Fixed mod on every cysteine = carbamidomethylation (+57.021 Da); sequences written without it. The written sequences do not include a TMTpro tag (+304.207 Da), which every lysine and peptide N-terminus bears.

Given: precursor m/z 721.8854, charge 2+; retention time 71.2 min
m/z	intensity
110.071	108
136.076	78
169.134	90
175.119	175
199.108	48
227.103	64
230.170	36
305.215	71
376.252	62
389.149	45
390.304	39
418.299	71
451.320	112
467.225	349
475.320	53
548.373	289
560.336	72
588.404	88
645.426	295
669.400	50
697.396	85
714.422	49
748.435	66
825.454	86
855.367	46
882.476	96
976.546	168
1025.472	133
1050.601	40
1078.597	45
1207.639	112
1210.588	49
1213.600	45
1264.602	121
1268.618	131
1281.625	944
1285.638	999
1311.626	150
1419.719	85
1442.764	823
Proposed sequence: LGICLDYER [confident]
Chemical formula: C57[13C]7H104N14[15N]2O19S
Calculated mass: 1441.7560 Da
Precursor mass error: +0.2 ppm
Explained intensity: 33%
Protein match: Tripartite motif-containing protein 46 (Trim46, A0A0G2JXN2)
Organism: Rattus norvegicus
Observed mass: 1441.756 Da
Peaks accounted for:
- 136.08: immonium Y
- 175.12: y1
- 305.22: cleaved tag
- 390.30: a1
- 418.30: b1
- 467.23: y3
- 475.32: b2
- 588.40: b3
- 748.44: b4
- 855.37: y6
- 976.55: b6
- 1025.47: y8
- 1442.76: parent

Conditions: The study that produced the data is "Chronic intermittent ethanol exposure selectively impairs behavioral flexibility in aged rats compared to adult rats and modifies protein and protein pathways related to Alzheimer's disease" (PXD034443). Source species: Rattus norvegicus. Sample details: material: hippocampus; time: aged (70 weeks old at start); tmt mix: ethanol gavage and water gavage rats; fraction: 4. Peptides were generated by digestion with trypsin. Note that the instrument was Q Exactive HF.